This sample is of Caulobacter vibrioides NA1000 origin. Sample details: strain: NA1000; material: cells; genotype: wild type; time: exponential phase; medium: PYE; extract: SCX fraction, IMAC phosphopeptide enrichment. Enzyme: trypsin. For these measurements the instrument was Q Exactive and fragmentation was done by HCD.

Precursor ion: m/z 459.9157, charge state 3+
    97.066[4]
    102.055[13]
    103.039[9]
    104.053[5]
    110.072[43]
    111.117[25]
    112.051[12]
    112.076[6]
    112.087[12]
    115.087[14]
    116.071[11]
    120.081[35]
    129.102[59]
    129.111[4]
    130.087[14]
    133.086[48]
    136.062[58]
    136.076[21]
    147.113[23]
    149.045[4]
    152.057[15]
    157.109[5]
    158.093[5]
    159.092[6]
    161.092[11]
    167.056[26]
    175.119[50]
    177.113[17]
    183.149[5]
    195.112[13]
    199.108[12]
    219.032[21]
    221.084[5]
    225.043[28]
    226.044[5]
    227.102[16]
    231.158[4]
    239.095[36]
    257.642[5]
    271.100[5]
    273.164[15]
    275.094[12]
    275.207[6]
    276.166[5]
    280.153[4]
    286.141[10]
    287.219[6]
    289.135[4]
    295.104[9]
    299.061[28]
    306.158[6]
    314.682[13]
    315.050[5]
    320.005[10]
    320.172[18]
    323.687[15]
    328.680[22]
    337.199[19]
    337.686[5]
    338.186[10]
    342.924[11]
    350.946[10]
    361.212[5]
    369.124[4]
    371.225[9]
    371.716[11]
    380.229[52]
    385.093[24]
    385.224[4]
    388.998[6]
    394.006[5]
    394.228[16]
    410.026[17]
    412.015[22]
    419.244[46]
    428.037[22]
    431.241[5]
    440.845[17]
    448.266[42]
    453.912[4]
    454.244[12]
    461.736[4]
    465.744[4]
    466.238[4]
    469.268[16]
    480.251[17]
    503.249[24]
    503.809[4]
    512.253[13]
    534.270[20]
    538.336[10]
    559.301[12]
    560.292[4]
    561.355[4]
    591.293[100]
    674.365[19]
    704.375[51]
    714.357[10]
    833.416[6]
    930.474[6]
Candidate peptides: {"RYKPELGDLMR": "almost certain, 99%"}
Mass error: +1.3 ppm; Matched intensity: 34%; Bond coverage: 9 of 10; Protein match: Aminopeptidase N (pepN, P37893); Position in protein: 828-838; Observed mass: 1376.725 Da; Stretches of unproven order: R1-Y2
What each peak is:
102.06  E immonium
104.05  M immonium
112.09  R-NH3 immonium
129.11  a_1
136.08  Y immonium
157.11  y_1-H2O
158.09  y_1-NH3
175.12  y_1
273.16  b_4^2
286.14  int. LGD
289.14  y_2-NH3
306.16  y_2
320.17  b_2
328.68  b_5-H2O^2
337.69  b_5^2
385.22  b_6-H2O^2
394.23  b_6^2
419.24  y_3
431.24  b_3-NH3
448.27  b_3
453.91  prec-H2O^3
454.24  prec-NH3^3
465.74  y_8^2
480.25  b_8^2
534.27  y_4
591.29  y_5
674.37  b_5
704.38  y_6
833.42  y_7
930.47  y_8